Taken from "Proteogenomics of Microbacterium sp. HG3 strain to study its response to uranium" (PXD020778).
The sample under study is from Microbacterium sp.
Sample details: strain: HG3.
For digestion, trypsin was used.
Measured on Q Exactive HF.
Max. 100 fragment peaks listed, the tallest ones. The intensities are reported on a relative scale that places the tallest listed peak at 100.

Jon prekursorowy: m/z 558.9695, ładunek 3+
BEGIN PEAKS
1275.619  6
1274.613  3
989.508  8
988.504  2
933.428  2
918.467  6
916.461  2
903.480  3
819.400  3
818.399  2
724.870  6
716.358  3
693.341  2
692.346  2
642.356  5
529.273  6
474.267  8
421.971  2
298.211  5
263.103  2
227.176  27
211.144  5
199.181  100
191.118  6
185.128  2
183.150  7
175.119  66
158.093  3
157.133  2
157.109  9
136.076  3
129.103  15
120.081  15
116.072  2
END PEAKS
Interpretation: IIAFDEEARRGLER
Estimated confidence: fairly confident, 90%
Modified residues: none; Explained intensity: 74%; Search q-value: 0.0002; Order not shown by the fragments: F4-E7, A8-R10, G11-E13
Peak labels:
120.081  immonium F
157.109  y1-H2O+
157.133  int. IA-CO
158.093  y1-NH3+
175.119  y1+
185.128  int. IA
199.181  a2+
227.176  b2+
263.103  int. FD
298.211  b3+
474.267  y4+
716.358  y12-NH3++
724.870  y12++
818.399  b7+